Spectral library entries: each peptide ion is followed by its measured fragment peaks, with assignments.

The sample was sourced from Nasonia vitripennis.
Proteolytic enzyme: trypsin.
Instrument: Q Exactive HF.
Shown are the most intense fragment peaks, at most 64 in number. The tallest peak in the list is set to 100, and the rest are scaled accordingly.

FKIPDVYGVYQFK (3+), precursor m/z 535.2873
119.049 | 5
120.081 | 32 "Imm-F"
129.102 | 67 "y1-H2O"
130.086 | 6 "y1-NH3"
136.075 | 100 "Imm-Y"
147.112 | 11 "y1"
167.055 | 4
169.133 | 11
175.119 | 4
181.097 | 4
183.148 | 3
185.165 | 3
197.128 | 7
199.180 | 3
201.123 | 4
213.086 | 9 "internal-PD"
215.139 | 8
221.091 | 6 "internal-YG"
235.143 | 4 "b4-NH3++"
244.166 | 3
266.160 | 3
276.169 | 14 "b2"
284.170 | 7
292.129 | 17 "internal-YQ"
294.181 | 17 "y2"
299.061 | 22
301.170 | 4 "b5++"
302.460 | 4
312.154 | 14 "internal-PDV"
320.159 | 6 "internal-VYG"
326.171 | 5 "internal-IPD"
359.028 | 4
389.254 | 15 "b3"
404.228 | 4 "y3-H2O"
405.212 | 8 "y3-NH3"
415.036 | 9
419.235 | 3
422.239 | 8 "y3"
456.316 | 3
468.242 | 6
479.273 | 4
488.319 | 5
527.304 | 4
553.333 | 5
581.330 | 13
585.301 | 31 "y4"
587.315 | 8
601.335 | 13 "b5"
641.325 | 3
663.817 | 3
672.401 | 4
680.853 | 4
683.385 | 5
684.371 | 12 "y5"
700.401 | 22 "b6"
719.374 | 4
729.431 | 4
730.410 | 4
741.392 | 58 "y6"
755.404 | 3
829.467 | 4
904.451 | 15 "y7"
920.486 | 3 "b8"
1164.576 | 5
Posterior probability: 0.99

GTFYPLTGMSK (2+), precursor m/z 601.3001
84.081 | 1 "Imm-K-NH3"
86.060 | 1
86.097 | 6 "Imm-L/I"
96.045 | 1
110.071 | 1
113.071 | 3
120.081 | 87 "Imm-F"
129.102 | 4 "y1-H2O"
130.086 | 1 "y1-NH3"
131.081 | 7 "a2"
136.075 | 20 "Imm-Y"
141.066 | 3 "b2-H2O"
147.112 | 4 "y1"
159.076 | 6 "b2"
183.149 | 4 "internal-PL-CO"
211.143 | 3 "internal-PL"
214.807 | 2
227.081 | 1
234.145 | 6 "y2"
243.113 | 1
259.108 | 1
260.141 | 2
261.123 | 2 "internal-YP"
277.116 | 1
283.144 | 19 "internal-FY-CO"
288.133 | 58 "b3-H2O"
306.143 | 10 "b3"
311.137 | 3 "internal-FY"
312.191 | 3 "internal-PLT"
358.193 | 1 "y7-H2O++"
362.148 | 5
365.185 | 1 "y3"
367.198 | 20 "y7++"
369.212 | 3 "internal-PLTG"
377.148 | 1 "internal-TGMS"
406.175 | 1
422.205 | 9 "y4"
423.204 | 5
424.196 | 1
424.255 | 6
441.209 | 4
448.730 | 3 "y8++"
472.256 | 3
482.243 | 1
500.253 | 5 "internal-PLTGM"
523.253 | 17 "y5"
587.287 | 3 "internal-PLTGMS"
605.295 | 1
636.335 | 8 "y6"
663.316 | 1
715.382 | 6 "y7-H2O"
716.371 | 1
733.390 | 100 "y7"
878.443 | 1 "y8-H2O"
896.453 | 21 "y8"
1043.519 | 6 "y9"
Posterior probability: 0.99

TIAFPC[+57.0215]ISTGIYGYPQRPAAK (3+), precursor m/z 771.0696
173.128 | 5
187.144 | 100 "a2"
191.117 | 7
201.123 | 14 "y2-NH3"
215.138 | 69 "b2"
225.097 | 5
229.117 | 5
230.095 | 6 "internal-PC[+57.0215]-CO"
245.127 | 6 "internal-FP"
258.089 | 25 "internal-PC[+57.0215]"
280.165 | 5
286.175 | 66 "b3"
310.175 | 7
341.143 | 6
371.174 | 20 "internal-PC[+57.0215]I"
381.212 | 9
384.227 | 5 "y7++"
386.241 | 8 "y4"
405.250 | 8 "a4"
433.243 | 5 "b4"
458.206 | 9 "internal-PC[+57.0215]IS"
523.226 | 4
554.295 | 10
574.222 | 5
622.278 | 5
626.986 | 12
673.293 | 5
676.007 | 4 "y18+++"
698.344 | 4
706.850 | 7
725.424 | 4
729.359 | 8
735.361 | 6
754.891 | 10 "y14++"
767.451 | 45 "y7"
802.334 | 23
811.443 | 7 "y15++"
811.931 | 8
858.435 | 20
891.456 | 11 "y16++"
892.430 | 6
901.401 | 21
930.503 | 6 "y8"
931.476 | 6 "y17-NH3++"
939.978 | 91 "y17++"
971.507 | 7
972.487 | 6
986.452 | 8
987.539 | 25 "y9"
989.492 | 4
1013.512 | 12 "y18++"
1014.007 | 17 "y18++ isotope"
1049.036 | 15 "y19++"
1050.519 | 5
1072.561 | 7
1150.594 | 27 "y10"
1263.669 | 5 "y11"
1320.702 | 15 "y12"
1412.689 | 5
1421.743 | 8 "y13"
1493.721 | 5
1508.776 | 19 "y14"
1621.882 | 8 "y15"
1622.859 | 7
Posterior probability: 0.99

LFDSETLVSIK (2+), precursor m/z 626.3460
87.100 | 10
101.071 | 3
102.055 | 4 "Imm-E"
110.071 | 32
120.081 | 100 "Imm-F"
129.102 | 33 "y1-H2O"
130.065 | 8
130.086 | 13 "y1-NH3"
136.075 | 34
147.112 | 32 "y1"
157.133 | 4
159.091 | 7
169.133 | 3
170.059 | 3
173.128 | 7 "internal-SI-CO"
175.119 | 16
180.102 | 32
183.112 | 4 "internal-SI-H2O"
185.164 | 12 "internal-LV-CO"
187.143 | 6 "internal-TL-CO"
197.127 | 7 "internal-TL-H2O"
199.180 | 9
200.139 | 5
201.123 | 11 "internal-SI"
213.159 | 3 "internal-LV"
214.117 | 4
215.138 | 9 "internal-TL"
217.081 | 6 "internal-SE"
219.147 | 3
227.175 | 4
228.134 | 3
229.117 | 3
233.164 | 93 "a2"
244.097 | 3
246.126 | 7
246.179 | 4
249.121 | 11
261.125 | 10
261.158 | 25 "b2"
263.100 | 8 "internal-FD"
272.170 | 6
277.118 | 4
288.117 | 4
347.228 | 20 "y3"
376.183 | 6 "b3"
433.156 | 3 "internal-DSET"
446.295 | 9 "y4"
515.270 | 3
528.227 | 6
546.240 | 7
559.383 | 3 "y5"
660.433 | 13 "y6"
662.336 | 10
774.364 | 7
789.467 | 7 "y7"
791.382 | 15
852.449 | 3
860.480 | 4
876.500 | 21 "y8"
890.444 | 9
927.467 | 3
973.519 | 8 "y9-H2O"
991.521 | 94 "y9"
1138.585 | 13 "y10"
Posterior probability: 0.99